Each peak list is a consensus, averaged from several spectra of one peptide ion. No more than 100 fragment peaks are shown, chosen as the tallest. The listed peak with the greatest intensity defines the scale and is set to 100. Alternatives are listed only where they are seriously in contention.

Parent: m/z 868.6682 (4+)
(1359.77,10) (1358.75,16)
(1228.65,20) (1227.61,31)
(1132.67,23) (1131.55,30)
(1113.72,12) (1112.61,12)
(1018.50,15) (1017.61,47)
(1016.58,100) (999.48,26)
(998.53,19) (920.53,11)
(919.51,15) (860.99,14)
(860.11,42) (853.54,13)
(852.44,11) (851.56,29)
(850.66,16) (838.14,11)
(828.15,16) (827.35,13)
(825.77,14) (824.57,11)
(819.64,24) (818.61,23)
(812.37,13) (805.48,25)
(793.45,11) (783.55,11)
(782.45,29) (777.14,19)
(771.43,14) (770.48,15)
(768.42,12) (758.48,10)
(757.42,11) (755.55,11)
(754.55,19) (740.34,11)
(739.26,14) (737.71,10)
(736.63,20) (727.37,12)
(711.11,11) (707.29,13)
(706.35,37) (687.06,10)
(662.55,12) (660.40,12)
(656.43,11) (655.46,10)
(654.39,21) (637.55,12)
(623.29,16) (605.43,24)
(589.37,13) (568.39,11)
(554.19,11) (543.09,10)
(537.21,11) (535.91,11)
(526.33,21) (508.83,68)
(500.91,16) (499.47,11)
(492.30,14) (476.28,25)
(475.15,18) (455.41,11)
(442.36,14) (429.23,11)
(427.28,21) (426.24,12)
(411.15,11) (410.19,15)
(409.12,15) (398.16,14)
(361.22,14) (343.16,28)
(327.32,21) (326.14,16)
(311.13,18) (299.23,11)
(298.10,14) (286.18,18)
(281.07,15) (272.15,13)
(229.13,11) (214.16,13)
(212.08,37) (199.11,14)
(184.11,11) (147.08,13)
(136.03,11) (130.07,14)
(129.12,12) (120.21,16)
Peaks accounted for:
y1 147.08
y3 361.22
y4 476.28
y5 605.43
y6 706.35
y7 805.48
y8 919.51
y9 1016.58
y9++ 508.83
y10 1131.55
y13 1358.75
b5 526.33
b7 654.39
b8 782.45
b10 998.53
b11 1112.61
b12 1227.61
b16++ 827.35
y1-H2O 129.12
immonium F 120.21
b7 iso1 655.46
y6 iso1 707.29
b8 iso1 783.55
y8 iso1 920.53
y10 iso1 1132.67
y13 iso1 1359.77
What it could be:
1. VPNSQGAQSENDPNNTTIFVGGLDPNVTEDTLK	0.98
Elemental formula: C146H231N41O57; Intensity explained: 35%; Stretches of unproven order: V1-Q5, G6-A7, S9-E10, P13-T16, T17-V20, G21-L23, T31-L32

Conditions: Origin (species): Zea mays. Frag. method: HCD. Fragment m/z values are accurate only to about 0.5.